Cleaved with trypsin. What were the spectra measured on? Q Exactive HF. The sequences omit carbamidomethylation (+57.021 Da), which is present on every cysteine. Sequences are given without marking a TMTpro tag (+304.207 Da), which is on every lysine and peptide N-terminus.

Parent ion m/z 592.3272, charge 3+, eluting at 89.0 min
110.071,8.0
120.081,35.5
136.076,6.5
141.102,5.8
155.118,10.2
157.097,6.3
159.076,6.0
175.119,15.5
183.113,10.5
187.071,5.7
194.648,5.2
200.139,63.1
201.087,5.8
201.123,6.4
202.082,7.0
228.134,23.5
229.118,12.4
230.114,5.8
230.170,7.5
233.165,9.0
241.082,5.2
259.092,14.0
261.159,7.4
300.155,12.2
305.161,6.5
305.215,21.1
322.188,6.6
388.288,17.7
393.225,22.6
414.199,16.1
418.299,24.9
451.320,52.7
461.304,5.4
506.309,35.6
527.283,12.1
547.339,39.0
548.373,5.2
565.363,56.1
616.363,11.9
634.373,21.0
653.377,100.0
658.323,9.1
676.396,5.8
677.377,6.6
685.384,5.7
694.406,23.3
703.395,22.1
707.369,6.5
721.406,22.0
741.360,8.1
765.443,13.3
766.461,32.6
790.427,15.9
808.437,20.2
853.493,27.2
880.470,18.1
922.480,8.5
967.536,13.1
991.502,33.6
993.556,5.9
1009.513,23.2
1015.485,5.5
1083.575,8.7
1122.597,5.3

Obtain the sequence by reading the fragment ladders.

Precursor (3+) at m/z 592.3272: neutral mass 1773.960 Da.

y series, C-terminal end first, starting from the mass of water plus a proton (19.018):
y1 175.119: +156.101 = R
y2 322.188: +147.069 = F
y3 393.225: +71.037 = A
y4 506.309: +113.084 = L/I
y5 653.377: +147.068 = F
y6 766.461: +113.084 = L/I
y7 853.493: +87.032 = S
y8 967.536: +114.043 = N
Last y ion to MH+: 807.43 = an unread stretch

The b ladder begins at 1.007 (a proton) and is read from the N-terminus:
b1 418.299: +417.292 = L/I with the terminal +304.21
b2 547.339: +129.040 = E
b3 634.373: +87.034 = S
b4 721.406: +87.033 = S
b5 808.437: +87.031 = S
b6 922.480: +114.043 = N
b7 1009.513: +87.033 = S
b8 1122.597: +113.084 = L/I

The peptide that matches is IESSSNSLFLAFR, with a calculated mass of 1773.959 Da. Telling L from I takes more than these masses.

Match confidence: 99%
Assigned peaks: 175.119 is y1, 322.188 is y2, 393.225 is y3, 506.309 is y4, 653.377 is y5, 766.461 is y6, 853.493 is y7, 967.536 is y8, 418.299 is b1, 547.339 is b2, 634.373 is b3, 721.406 is b4, 808.437 is b5, 922.480 is b6, 1009.513 is b7, 1122.597 is b8, 305.161 is y2-NH3, 616.363 is b3-H2O, 703.395 is b4-H2O, 790.427 is b5-H2O, 991.502 is b7-H2O, 183.113 is int(SL-H2O), 201.123 is int(SL), 202.082 is int(SN), 233.165 is int(LF-CO), 261.159 is int(LF), 120.081 is immonium F, 305.215 is cleaved tag